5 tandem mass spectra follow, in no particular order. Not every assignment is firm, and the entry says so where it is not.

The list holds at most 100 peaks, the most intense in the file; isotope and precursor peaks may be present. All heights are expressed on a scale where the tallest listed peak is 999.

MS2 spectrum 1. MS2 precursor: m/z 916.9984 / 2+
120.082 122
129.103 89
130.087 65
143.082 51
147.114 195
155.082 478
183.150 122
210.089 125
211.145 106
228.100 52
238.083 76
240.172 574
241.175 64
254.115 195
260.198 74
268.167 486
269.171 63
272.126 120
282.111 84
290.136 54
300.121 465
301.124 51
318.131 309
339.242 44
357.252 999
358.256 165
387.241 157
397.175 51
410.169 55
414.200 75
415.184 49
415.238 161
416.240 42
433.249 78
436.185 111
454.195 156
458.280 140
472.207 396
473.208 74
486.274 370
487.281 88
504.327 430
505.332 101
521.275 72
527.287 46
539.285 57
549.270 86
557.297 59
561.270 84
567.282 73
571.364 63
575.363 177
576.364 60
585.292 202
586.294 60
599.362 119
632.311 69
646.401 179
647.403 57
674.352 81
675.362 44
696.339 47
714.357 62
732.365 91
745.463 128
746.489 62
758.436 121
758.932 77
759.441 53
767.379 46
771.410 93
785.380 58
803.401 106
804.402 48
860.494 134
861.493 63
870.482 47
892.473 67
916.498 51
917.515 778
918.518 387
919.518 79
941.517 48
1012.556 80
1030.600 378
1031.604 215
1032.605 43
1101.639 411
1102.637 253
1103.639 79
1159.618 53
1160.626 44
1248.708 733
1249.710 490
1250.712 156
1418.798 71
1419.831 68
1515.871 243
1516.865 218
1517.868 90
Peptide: (fo)-TSTPGIFAIGDVAAFPLK (low, 55%); or TS(fo)TPGIFAIGDVAAFPLK (very low, 25%); or T(fo)STPGIFAIGDVAAFPLK (very low, 5%)
These differ only in where the modification sits.
Measured neutral mass: 1831.982 Da
Matched peaks for the leading candidate:
| m/z | ion |
|---|---|
| 120.082 | imm. F |
| 129.103 | y1-H2O |
| 130.087 | y1-NH3 |
| 143.082 | int(AA) |
| 147.114 | y1 |
| 155.082 | int(PG) |
| 183.150 | int(PL-CO) |
| 211.145 | int(PL) |
| 260.198 | y2 |
| 268.167 | int(PGI) |
| 269.171 | int(PGI)+i |
| 272.126 | int(GDV) |
| 290.136 | a3 |
| 300.121 | b3-H2O |
| 301.124 | b3-H2O+i |
| 318.131 | b3 |
| 339.242 | y3-H2O |
| 357.252 | y3 |
| 358.256 | y3+i |
| 397.175 | b4-H2O |
| 415.184 | b4 |
| 415.238 | int(PGIF) |
| 416.240 | int(PGIF)+i |
| 454.195 | b5-H2O |
| 472.207 | b5 |
| 473.208 | b5+i |
| 486.274 | int(PGIFA) |
| 487.281 | int(PGIFA)+i |
| 504.327 | y4 |
| 505.332 | y4+i |
| 557.297 | a6 |
| 567.282 | b6-H2O |
| 575.363 | y5 |
| 576.364 | y5+i |
| 585.292 | b6 |
| 586.294 | b6+i |
| 599.362 | int(PGIFAI) |
| 646.401 | y6 |
| 647.403 | y6+i |
| 714.357 | b7-H2O |
| 732.365 | b7 |
| 745.463 | y7 |
| 758.436 | y15^2 |
| 758.932 | y15^2+i |
| 785.380 | b8-H2O |
| 803.401 | b8 |
| 804.402 | b8+i |
| 860.494 | y8 |
| 861.493 | y8+i |
| 1030.600 | y10 |
| 1031.604 | y10+i |
| 1032.605 | y10+2i |
| 1101.639 | y11 |
| 1102.637 | y11+i |
| 1103.639 | y11+2i |
| 1248.708 | y12 |
| 1249.710 | y12+i |
| 1250.712 | y12+2i |
| 1418.798 | y14 |
| 1515.871 | y15 |
| 1516.865 | y15+i |
| 1517.868 | y15+2i |

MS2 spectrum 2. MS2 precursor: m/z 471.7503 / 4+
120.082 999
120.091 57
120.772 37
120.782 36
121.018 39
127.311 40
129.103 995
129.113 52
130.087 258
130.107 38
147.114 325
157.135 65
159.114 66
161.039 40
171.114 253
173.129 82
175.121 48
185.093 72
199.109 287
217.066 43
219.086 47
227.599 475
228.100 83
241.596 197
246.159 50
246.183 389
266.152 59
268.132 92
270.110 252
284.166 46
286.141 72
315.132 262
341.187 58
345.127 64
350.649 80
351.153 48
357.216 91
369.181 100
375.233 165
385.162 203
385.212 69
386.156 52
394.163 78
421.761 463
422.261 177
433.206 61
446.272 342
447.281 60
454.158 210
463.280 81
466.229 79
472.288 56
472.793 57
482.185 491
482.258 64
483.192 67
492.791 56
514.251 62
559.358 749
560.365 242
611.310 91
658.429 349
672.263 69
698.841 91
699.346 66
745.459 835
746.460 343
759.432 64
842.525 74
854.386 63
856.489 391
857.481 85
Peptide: M(ox)S(-h2o)QHFASLKPGDVLEVK (fairly high, 90%)
Measured neutral mass: 1882.972 Da
Matched peaks:
| m/z | ion |
|---|---|
| 120.082 | imm. F |
| 129.103 | y1-H2O |
| 130.087 | y1-NH3 |
| 130.107 | y1-H2O+i |
| 147.114 | y1 |
| 217.066 | b2 |
| 241.596 | b4^2 |
| 246.183 | y2 |
| 270.110 | int(PGD) |
| 315.132 | b5^2 |
| 345.127 | b3 |
| 350.649 | b6^2 |
| 351.153 | b6^2+i |
| 357.216 | y3-H2O |
| 369.181 | int(PGDV) |
| 375.233 | y3 |
| 385.162 | b7-H2O^2 |
| 385.212 | int(GDVL) |
| 394.163 | b7^2 |
| 433.206 | b12^3 |
| 466.229 | b13^3 |
| 482.185 | b4 |
| 483.192 | b4+i |
| 492.791 | y9^2 |
| 611.310 | int(PGDVLE) |
| 698.841 | b13^2 |
| 699.346 | b13^2+i |
| 759.432 | y7 |
| 856.489 | y8 |

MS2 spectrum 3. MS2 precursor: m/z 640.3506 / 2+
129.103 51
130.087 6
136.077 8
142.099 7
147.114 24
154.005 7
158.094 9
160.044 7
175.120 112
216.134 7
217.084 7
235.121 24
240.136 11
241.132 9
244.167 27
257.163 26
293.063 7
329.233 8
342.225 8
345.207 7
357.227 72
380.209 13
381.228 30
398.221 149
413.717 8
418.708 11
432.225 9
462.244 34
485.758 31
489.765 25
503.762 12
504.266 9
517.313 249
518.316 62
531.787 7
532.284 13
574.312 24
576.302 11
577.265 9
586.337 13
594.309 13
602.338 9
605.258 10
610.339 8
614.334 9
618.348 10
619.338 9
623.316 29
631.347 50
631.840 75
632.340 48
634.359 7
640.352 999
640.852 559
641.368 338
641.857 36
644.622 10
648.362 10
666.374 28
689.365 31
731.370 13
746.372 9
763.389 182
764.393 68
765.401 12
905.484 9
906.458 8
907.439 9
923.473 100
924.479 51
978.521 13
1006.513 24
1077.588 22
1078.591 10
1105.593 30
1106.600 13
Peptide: VTRPHGN(deam)SGVVR (high, 99%)
Measured neutral mass: 1278.687 Da
Matched peaks:
| m/z | ion |
|---|---|
| 158.094 | y1-NH3 |
| 175.120 | y1 |
| 235.121 | int(PH) |
| 257.163 | y2-NH3 |
| 329.233 | a3 |
| 357.227 | b3 |
| 413.717 | y8^2 |
| 462.244 | y9^2 |
| 503.762 | b10^2 |
| 504.266 | b10^2+i |
| 517.313 | y5 |
| 518.316 | y5+i |
| 531.787 | y10-NH3^2 |
| 574.312 | b5-NH3 |
| 614.334 | y6-H2O |
| 631.347 | p-H2O^2 |
| 631.840 | p-NH3^2 |
| 632.340 | p-NH3^2+i |
| 640.352 | p^2 |
| 640.852 | p^2+i |
| 648.362 | b6 |
| 689.365 | y7 |
| 746.372 | b7-NH3 |
| 763.389 | b7 |
| 764.393 | b7+i |
| 765.401 | b7+2i |
| 906.458 | y9-NH3 |
| 907.439 | b9 |
| 923.473 | y9 |
| 924.479 | y9+i |
| 978.521 | a10 |
| 1006.513 | b10 |
| 1077.588 | a11 |
| 1078.591 | a11+i |
| 1105.593 | b11 |
| 1106.600 | b11+i |

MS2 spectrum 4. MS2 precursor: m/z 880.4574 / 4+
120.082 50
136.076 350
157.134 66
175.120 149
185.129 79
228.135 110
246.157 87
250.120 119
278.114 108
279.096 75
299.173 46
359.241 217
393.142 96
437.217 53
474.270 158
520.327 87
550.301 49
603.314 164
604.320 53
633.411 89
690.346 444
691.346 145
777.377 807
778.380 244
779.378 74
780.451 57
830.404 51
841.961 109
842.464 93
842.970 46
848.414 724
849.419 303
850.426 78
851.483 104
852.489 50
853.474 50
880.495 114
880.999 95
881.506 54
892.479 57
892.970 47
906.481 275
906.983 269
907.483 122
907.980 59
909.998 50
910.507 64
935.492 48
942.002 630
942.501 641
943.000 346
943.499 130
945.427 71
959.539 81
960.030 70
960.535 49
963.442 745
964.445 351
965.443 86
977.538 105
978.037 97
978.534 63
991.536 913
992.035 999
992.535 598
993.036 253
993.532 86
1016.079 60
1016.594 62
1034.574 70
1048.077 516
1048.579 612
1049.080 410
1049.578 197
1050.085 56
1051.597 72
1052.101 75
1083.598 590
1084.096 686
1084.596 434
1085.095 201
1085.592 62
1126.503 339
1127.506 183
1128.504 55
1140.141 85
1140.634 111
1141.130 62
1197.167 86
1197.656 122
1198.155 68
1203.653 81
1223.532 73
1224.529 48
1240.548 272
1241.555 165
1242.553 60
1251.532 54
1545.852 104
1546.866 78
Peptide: unknown
Measured neutral mass: 3517.800 Da

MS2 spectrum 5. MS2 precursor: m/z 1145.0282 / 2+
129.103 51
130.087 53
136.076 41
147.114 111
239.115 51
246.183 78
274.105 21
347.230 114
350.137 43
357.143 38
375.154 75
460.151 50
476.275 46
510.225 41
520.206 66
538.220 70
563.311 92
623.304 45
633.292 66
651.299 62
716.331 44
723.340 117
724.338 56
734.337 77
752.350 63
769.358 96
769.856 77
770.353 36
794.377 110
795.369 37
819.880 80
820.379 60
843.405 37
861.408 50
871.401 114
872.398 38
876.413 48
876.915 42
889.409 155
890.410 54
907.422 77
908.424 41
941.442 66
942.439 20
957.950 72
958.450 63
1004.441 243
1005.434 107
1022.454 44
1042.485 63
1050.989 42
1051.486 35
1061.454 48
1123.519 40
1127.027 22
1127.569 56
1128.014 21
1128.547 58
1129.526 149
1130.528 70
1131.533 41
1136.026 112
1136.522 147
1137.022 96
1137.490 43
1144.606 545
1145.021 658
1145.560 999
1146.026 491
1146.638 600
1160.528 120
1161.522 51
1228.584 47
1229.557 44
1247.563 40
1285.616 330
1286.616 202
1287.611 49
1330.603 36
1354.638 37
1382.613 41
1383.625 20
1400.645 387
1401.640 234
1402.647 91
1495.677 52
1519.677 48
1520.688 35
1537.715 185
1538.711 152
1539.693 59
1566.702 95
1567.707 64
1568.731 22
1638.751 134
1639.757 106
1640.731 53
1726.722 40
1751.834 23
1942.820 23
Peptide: TSGEYLTHN(deam)GVSTFAC(cam)SETVK (high, 99%)
Measured neutral mass: 2288.042 Da
Matched peaks:
| m/z | ion |
|---|---|
| 129.103 | y1-H2O |
| 130.087 | y1-NH3 |
| 136.076 | imm. Y |
| 147.114 | y1 |
| 239.115 | int(TH) |
| 246.183 | y2 |
| 274.105 | int(SGE) |
| 347.230 | y3 |
| 350.137 | int(GEY) |
| 357.143 | b4-H2O |
| 375.154 | b4 |
| 476.275 | y4 |
| 510.225 | a5 |
| 520.206 | b5-H2O |
| 538.220 | b5 |
| 563.311 | y5 |
| 623.304 | a6 |
| 633.292 | b6-H2O |
| 651.299 | b6 |
| 723.340 | y6 |
| 724.338 | y6+i |
| 734.337 | b7-H2O |
| 752.350 | b7 |
| 769.358 | y14^2 |
| 769.856 | y14^2+i |
| 770.353 | y14^2+2i |
| 794.377 | y7 |
| 819.880 | y15^2 |
| 820.379 | y15^2+i |
| 871.401 | b8-H2O |
| 872.398 | b8-H2O+i |
| 876.413 | y16^2 |
| 876.915 | y16^2+i |
| 889.409 | b8 |
| 890.410 | b8+i |
| 941.442 | y8 |
| 942.439 | y8+i |
| 957.950 | y17^2 |
| 958.450 | y17^2+i |
| 1004.441 | b9 |
| 1022.454 | b19^2 |
| 1042.485 | y9 |
| 1050.989 | y19^2 |
| 1051.486 | y19^2+i |
| 1061.454 | b10 |
| 1129.526 | y10 |
| 1130.528 | y10+i |
| 1131.533 | y10+2i |
| 1136.026 | p-H2O^2 |
| 1136.522 | p-H2O^2+i |
| 1137.022 | p-H2O^2+2i |
| 1145.021 | p^2 |
| 1160.528 | b11 |
| 1161.522 | b11+i |
| 1228.584 | y11 |
| 1229.557 | b12-H2O |
| 1247.563 | b12 |
| 1285.616 | y12 |
| 1286.616 | y12+i |
| 1287.611 | y12+2i |
| 1330.603 | b13-H2O |
| 1382.613 | y13-H2O |
| 1383.625 | y13-H2O+i |
| 1400.645 | y13 |
| 1401.640 | y13+i |
| 1402.647 | y13+2i |
| 1495.677 | b14 |
| 1519.677 | y14-H2O |
| 1520.688 | y14-H2O+i |
| 1537.715 | y14 |
| 1538.711 | a15 |
| 1566.702 | b15 |
| 1567.707 | b15+i |
| 1638.751 | y15 |
| 1639.757 | y15+i |
| 1726.722 | b16 |
| 1751.834 | y16 |
| 1942.820 | b18 |

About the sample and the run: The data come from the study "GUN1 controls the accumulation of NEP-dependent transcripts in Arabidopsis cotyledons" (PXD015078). Sample organism: Arabidopsis thaliana. Enzyme: trypsin. Spectrometer: Q Exactive.